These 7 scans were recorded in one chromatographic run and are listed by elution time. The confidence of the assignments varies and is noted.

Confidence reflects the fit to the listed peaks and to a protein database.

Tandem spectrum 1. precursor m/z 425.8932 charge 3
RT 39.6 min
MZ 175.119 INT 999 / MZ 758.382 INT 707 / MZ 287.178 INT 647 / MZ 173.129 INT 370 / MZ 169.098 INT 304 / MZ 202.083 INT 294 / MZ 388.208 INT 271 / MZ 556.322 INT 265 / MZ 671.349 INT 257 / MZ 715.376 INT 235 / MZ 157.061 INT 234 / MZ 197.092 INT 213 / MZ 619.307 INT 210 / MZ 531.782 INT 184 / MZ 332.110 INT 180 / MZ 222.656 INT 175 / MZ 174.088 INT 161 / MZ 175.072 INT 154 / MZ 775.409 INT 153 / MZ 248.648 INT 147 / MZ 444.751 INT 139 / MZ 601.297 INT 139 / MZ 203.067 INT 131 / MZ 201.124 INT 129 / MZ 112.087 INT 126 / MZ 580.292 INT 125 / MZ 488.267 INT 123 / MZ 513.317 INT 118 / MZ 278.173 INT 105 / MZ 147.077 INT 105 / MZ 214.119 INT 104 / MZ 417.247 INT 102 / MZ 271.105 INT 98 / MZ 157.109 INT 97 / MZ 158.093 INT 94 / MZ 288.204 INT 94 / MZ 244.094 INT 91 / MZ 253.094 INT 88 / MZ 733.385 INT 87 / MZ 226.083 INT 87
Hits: no peptide assigned

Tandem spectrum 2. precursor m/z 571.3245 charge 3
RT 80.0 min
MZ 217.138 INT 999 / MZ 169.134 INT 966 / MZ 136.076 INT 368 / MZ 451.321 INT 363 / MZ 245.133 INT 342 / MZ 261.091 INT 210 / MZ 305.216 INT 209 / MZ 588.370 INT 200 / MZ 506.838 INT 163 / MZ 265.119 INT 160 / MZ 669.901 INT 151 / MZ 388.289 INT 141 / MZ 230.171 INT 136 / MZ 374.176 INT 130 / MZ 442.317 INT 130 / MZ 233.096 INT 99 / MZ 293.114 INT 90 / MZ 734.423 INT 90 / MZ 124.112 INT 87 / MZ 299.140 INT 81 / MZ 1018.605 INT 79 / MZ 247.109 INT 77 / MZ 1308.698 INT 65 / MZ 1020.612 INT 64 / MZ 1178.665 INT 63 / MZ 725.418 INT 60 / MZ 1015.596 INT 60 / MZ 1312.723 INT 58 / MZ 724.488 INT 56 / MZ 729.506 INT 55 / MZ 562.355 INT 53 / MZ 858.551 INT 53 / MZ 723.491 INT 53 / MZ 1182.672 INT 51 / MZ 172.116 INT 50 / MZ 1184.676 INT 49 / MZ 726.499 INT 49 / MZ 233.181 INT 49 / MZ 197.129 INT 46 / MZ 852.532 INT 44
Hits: no peptide assigned

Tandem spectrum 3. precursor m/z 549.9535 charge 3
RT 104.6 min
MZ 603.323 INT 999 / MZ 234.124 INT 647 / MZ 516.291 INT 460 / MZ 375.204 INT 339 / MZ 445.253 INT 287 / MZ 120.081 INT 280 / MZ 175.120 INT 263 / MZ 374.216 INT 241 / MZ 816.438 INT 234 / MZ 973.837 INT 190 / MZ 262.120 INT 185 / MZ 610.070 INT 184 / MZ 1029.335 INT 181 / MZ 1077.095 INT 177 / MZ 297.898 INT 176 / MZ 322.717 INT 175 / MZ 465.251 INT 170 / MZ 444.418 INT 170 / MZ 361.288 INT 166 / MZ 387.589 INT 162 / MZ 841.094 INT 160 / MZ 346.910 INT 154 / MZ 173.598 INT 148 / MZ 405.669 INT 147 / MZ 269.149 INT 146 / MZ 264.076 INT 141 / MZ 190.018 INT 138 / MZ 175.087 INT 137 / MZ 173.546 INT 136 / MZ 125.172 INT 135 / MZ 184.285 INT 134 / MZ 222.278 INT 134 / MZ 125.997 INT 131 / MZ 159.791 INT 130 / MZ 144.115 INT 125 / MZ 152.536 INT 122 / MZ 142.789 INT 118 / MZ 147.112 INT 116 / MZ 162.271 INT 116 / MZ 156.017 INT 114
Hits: no peptide assigned

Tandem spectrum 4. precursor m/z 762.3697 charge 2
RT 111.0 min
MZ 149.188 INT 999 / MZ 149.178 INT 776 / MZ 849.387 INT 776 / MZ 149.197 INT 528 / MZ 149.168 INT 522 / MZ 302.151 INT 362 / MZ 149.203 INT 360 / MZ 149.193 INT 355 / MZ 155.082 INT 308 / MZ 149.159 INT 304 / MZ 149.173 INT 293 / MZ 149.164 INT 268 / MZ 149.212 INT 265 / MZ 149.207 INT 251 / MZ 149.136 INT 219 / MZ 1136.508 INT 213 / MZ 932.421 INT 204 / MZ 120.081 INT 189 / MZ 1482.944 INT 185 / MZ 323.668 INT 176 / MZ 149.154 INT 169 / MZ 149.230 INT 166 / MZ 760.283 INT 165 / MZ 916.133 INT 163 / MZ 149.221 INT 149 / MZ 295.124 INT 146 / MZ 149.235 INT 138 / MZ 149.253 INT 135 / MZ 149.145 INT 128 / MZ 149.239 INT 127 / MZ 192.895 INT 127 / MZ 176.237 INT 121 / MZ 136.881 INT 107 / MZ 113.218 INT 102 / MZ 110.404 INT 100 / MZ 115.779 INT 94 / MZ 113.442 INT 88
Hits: no reliable match

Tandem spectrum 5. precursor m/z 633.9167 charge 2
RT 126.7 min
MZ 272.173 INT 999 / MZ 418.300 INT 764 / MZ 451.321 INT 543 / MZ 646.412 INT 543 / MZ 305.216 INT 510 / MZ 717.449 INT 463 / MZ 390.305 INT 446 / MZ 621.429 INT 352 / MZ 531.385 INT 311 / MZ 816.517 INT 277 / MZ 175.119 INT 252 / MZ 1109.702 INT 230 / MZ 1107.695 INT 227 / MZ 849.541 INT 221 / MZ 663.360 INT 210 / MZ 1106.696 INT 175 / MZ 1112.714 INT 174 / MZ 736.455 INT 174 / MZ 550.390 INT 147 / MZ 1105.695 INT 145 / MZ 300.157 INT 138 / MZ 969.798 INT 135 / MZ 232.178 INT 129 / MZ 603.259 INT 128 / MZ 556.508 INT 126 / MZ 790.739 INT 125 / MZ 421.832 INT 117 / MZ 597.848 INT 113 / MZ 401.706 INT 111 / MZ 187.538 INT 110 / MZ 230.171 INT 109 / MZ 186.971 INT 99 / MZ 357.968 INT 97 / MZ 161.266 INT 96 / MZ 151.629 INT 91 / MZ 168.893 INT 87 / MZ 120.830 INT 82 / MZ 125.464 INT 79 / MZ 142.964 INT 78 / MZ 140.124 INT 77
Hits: unknown

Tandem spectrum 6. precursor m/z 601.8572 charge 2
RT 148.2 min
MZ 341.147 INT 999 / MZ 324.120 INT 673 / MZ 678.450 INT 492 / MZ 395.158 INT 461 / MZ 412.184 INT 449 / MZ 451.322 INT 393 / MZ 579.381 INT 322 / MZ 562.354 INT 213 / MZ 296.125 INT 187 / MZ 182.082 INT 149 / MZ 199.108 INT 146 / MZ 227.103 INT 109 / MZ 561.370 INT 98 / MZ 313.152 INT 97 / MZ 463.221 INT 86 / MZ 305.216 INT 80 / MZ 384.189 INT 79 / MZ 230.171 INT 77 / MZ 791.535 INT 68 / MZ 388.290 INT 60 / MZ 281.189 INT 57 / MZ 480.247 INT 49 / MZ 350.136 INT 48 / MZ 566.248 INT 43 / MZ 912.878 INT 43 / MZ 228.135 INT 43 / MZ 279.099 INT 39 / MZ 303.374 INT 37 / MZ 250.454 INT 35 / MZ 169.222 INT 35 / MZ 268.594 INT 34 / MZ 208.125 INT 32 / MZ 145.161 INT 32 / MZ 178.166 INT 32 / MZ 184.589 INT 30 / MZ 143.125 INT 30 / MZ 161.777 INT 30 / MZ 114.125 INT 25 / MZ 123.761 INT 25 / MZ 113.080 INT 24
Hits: not identified

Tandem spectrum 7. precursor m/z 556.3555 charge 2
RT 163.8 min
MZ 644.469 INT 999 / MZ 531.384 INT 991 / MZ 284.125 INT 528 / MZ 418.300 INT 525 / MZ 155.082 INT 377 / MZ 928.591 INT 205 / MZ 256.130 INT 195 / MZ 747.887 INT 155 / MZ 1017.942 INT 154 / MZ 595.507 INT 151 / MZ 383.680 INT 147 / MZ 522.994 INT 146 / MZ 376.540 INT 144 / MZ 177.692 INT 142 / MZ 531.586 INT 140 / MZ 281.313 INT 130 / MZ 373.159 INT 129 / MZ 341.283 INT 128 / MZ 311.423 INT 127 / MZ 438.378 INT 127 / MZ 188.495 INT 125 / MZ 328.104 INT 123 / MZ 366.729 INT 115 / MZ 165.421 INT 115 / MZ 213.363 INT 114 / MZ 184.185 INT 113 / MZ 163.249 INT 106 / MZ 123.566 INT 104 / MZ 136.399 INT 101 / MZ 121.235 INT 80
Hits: no confident match

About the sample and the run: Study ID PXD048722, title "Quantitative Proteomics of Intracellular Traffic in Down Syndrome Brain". Taxon: Mus musculus. The study asks whether chronic fluoxetine treatment in young adulthood changes the synaptic proteome of the cerebral cortex in the Ts65Dn Down syndrome mouse model compared with euploid littermates. Male trisomic and euploid mice received fluoxetine or water from 28 to 88 days of age (4 per group), and synaptic fractions were compared by multiplexed quantitative proteomics. The protein sample was treated with trypsin for digestion. Tandem mass spectra were obtained on Orbitrap Fusion.